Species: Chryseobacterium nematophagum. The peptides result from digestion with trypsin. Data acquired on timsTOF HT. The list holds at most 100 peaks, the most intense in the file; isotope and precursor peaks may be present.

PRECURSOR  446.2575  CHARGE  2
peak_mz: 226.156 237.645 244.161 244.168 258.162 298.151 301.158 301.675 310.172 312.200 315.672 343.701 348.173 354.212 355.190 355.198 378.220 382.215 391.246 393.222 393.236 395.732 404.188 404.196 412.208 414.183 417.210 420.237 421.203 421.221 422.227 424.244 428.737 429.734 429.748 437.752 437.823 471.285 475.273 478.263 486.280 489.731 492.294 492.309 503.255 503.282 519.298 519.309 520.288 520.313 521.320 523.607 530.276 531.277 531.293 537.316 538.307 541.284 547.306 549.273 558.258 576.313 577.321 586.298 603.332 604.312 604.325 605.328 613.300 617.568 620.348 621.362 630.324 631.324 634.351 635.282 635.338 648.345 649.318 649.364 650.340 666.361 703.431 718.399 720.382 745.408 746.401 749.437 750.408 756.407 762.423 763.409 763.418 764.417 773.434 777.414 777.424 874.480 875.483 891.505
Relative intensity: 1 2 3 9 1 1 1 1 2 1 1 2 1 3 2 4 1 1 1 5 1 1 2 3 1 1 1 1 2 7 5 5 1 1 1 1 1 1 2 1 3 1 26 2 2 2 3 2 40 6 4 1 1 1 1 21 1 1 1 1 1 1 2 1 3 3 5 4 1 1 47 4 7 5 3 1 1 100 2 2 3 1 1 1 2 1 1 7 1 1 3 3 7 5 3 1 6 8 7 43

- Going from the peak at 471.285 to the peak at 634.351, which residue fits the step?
  With a residue mass of 163.063, tyrosine (Y) matches the gap of 163.066.

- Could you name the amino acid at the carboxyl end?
  That is lysine (K).

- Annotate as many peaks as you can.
  226.16 y2-H2O; 244.17 y2; 315.67 b5-H2O²⁺; 354.21 y3-H2O; 355.20 y3-NH3; 393.22 a3; 395.73 y6²⁺; 404.20 b3-NH3; 421.22 b3; 471.29 y4; 492.29 a4; 503.26 b4-NH3; 520.29 b4; 620.35 a5; 630.32 b5-H2O; 631.32 b5-H2O 13C; 634.35 y5; 648.35 b5; 745.41 b6; 773.43 y6-NH3; 891.51 p

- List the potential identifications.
    TRYVQPK (99%)

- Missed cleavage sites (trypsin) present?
  1 in total, after R2.